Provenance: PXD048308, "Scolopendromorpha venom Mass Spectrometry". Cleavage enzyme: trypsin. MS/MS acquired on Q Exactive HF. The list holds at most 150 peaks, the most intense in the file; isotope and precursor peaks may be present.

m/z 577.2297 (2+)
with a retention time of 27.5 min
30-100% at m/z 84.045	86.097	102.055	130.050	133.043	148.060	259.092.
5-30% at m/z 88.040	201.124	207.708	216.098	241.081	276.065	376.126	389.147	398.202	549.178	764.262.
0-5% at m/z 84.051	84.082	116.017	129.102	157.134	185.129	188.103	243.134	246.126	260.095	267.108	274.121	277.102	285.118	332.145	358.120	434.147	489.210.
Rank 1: NTC[Carbamidomethyl]LC[Carbamidomethyl]DIEE
Assignment confidence: 0.99
Modifications: carbamidomethylation on C3 and carbamidomethylation on C5
Molecular formula: C44H72N12O20S2
Error: +1.8 ppm
Intensity explained: 85%
Protein: SLPTX15 (A0A646QEE0)
Position in protein: 66-74
Neutral mass: 1152.445 Da
Fragment assignments: immonium L/I (86.10), immonium E-H2O (84.05), y1 (148.06), y2-H2O (259.09), immonium E (102.06), y1-H2O (130.05), immonium C(cam) (133.04), b3 (376.13), int(C[Carbamidomethyl]LC[Carbamidomethyl]D) (549.18), int(LC[Carbamidomethyl]D) (389.15), b6 (764.26), b2 (216.10), int(C[Carbamidomethyl]D) (276.07), immonium D (88.04), b4 (489.21), a2 (188.10), int(C[Carbamidomethyl]L) (274.12), int(C[Carbamidomethyl]L-CO) (246.13), int(IE) (243.13), b3-H2O (358.12), int(C[Carbamidomethyl]LC[Carbamidomethyl]) (434.15), y2-H2O M+1 (260.10), y2 (277.10)